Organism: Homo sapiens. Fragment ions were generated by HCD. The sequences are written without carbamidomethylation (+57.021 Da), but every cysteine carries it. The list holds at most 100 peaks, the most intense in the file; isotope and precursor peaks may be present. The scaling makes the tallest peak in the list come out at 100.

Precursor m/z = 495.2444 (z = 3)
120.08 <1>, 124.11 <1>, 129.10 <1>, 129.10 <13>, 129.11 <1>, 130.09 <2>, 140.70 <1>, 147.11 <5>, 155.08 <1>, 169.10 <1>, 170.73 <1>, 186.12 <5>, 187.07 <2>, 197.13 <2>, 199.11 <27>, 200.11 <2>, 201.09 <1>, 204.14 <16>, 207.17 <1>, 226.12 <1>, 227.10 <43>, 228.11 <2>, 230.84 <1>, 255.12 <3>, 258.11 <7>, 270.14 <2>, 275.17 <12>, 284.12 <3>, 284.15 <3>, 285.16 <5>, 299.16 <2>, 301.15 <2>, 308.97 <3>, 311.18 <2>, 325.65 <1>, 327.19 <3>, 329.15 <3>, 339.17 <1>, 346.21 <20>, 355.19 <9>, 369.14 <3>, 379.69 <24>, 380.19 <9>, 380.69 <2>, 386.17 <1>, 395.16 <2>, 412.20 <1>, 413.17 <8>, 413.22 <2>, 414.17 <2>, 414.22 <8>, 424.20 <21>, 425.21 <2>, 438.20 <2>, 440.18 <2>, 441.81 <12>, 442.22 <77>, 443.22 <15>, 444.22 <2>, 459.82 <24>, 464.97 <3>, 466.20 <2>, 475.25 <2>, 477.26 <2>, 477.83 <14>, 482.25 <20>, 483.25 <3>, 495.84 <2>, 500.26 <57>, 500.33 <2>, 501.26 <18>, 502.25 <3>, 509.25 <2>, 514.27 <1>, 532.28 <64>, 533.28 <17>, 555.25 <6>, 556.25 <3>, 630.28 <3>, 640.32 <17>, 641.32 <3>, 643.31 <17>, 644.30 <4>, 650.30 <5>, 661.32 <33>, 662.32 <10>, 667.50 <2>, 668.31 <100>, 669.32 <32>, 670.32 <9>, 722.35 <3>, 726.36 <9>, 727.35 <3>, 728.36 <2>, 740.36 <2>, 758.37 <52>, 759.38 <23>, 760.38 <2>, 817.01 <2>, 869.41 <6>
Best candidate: [Acetyl]-LPSEEQPEGEAKK - 50%; else RPGGGADGGPEASGAAR with an M+1 precursor - 20%; else something unlisted - 30%
Measured neutral mass: 1482.711 Da
Annotation (best match): y1-H2O = 129.10, y1-NH3 = 130.09, y1 = 147.11